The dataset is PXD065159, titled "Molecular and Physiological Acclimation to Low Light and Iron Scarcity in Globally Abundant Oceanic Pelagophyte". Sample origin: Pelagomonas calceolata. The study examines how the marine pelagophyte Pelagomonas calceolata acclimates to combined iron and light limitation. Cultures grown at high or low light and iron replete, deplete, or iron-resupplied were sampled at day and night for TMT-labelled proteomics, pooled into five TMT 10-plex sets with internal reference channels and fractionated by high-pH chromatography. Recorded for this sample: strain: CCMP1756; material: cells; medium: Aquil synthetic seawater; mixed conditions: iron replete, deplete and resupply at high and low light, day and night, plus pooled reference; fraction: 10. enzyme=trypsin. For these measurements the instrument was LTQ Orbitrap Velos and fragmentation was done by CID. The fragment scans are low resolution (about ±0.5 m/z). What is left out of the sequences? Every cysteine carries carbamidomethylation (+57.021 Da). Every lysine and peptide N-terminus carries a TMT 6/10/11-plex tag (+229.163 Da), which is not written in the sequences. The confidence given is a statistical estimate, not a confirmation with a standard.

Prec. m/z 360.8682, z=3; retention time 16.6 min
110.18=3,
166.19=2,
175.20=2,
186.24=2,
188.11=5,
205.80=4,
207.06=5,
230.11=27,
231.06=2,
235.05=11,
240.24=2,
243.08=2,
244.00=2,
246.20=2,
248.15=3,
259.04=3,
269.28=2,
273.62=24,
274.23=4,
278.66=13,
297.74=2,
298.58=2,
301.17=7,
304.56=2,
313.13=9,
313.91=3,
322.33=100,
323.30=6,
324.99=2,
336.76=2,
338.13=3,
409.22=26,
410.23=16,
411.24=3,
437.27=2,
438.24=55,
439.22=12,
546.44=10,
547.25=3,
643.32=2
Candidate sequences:
  AHPHAYR - high
PTMs: only the fixed ones
Molecular formula: C46[13C]4H74N15[15N]O11
Calculated mass: 1079.5828 Da
Matched intensity: 64%
Bond coverage: 6 of 6
Order not fixed by the main ion series: none
Peak identities: immonium H at 110.18, y1 at 175.20, y4++ at 273.62, b1 at 301.17, y5++ at 322.33, b4++ at 336.76, y2 at 338.13, y3 at 409.22, b2 at 438.24, b2 isotope at 439.22, y4 at 546.44, y4 isotope at 547.25, y5 at 643.32